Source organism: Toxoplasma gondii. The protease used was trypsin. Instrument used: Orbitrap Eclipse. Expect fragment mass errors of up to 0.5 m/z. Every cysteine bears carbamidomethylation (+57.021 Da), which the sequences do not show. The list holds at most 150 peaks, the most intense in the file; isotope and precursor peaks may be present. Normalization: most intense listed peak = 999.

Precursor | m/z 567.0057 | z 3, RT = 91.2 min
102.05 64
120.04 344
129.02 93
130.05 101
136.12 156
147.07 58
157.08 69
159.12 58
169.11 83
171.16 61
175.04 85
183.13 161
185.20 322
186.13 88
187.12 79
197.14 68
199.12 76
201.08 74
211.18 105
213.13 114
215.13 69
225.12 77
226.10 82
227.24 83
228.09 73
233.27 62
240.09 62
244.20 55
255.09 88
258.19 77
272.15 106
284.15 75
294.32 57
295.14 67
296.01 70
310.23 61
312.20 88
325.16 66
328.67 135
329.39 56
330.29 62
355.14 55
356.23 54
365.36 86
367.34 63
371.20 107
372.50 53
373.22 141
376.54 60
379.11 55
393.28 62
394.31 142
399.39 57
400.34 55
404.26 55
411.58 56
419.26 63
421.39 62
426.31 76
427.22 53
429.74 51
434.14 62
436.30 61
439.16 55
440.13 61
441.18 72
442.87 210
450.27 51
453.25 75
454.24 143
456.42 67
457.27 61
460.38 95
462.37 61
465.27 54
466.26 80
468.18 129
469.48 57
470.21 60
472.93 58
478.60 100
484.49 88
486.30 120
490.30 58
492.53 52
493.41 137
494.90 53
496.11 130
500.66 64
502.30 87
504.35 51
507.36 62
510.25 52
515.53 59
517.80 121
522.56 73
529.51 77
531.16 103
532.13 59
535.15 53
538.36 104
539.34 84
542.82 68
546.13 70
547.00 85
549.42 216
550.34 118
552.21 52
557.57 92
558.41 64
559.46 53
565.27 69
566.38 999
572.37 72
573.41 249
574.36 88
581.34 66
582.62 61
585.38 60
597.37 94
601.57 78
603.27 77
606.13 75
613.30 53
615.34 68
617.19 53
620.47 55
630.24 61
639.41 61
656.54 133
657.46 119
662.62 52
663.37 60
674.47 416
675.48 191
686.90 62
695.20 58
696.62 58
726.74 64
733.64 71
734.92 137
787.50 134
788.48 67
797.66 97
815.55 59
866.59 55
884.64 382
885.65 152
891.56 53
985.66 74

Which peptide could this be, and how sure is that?
LVSTSLLTPLTSLTPR (near certain)

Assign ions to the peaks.
  373.22 y3+
  486.30 y4+
  573.41 y5+
  674.47 y6+
  787.50 y7+
  394.31 y7++
  884.64 y8+
  442.87 y8++
  985.66 y9+
  493.41 y9++
  213.13 b2+
  815.55 b8+
  185.20 a2+
  272.15 y2+ or a3+
  574.36 y5+ isotope
  675.48 y6+ isotope
  788.48 y7+ isotope
  885.65 y8+ isotope